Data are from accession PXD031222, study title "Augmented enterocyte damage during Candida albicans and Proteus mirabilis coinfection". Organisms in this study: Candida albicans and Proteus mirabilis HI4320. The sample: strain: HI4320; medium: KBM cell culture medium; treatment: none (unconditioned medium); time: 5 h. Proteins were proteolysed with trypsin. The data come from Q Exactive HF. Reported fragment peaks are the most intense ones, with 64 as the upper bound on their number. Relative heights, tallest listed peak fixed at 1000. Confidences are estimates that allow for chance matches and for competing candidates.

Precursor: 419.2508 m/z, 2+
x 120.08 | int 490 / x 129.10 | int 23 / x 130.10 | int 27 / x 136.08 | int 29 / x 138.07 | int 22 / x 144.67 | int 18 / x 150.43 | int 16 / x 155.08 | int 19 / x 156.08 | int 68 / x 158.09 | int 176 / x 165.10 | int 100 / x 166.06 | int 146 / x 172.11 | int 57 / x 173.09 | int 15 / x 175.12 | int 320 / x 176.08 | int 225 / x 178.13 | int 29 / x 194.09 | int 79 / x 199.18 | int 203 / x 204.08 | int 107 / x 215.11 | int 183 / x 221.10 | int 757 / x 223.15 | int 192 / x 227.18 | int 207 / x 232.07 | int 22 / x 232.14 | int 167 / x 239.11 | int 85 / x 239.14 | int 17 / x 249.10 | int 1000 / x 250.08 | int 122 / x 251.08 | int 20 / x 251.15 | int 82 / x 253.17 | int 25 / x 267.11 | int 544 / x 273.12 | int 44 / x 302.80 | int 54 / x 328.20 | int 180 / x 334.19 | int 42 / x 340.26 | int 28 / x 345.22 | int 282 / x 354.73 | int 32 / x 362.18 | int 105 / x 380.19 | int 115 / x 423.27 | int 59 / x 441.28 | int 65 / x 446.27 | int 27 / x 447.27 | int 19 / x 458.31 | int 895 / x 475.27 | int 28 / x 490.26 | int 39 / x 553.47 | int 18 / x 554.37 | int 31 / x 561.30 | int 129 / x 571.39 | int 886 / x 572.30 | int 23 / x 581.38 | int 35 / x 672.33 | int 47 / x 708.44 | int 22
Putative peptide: EHILLGR
Match probability: 0.99
Bond coverage: 6 of 6
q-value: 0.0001
Source protein: Elongation factor Tu (tufB, B4F1I0)
Precursor neutral mass: 836.487 Da
Assigned peaks: 175.12 [y1]; 232.14 [y2]; 345.22 [y3]; 458.31 [y4]; 571.39 [y5]; 354.73 [y6++]; 267.11 [b2]; 380.19 [b3]; 158.09 [y1-NH3]; 215.11 [y2-NH3]; 328.20 [y3-NH3]; 441.28 [y4-NH3]; 554.37 [y5-NH3]; 249.10 [b2-H2O]; 362.18 [b3-H2O]; 475.27 [b4-H2O]; 239.11 [a2]; 199.18 [internal-IL-CO]; 223.15 [internal-HI-CO]; 227.18 [internal-IL]; 251.15 [internal-HI]; 340.26 [internal-ILL]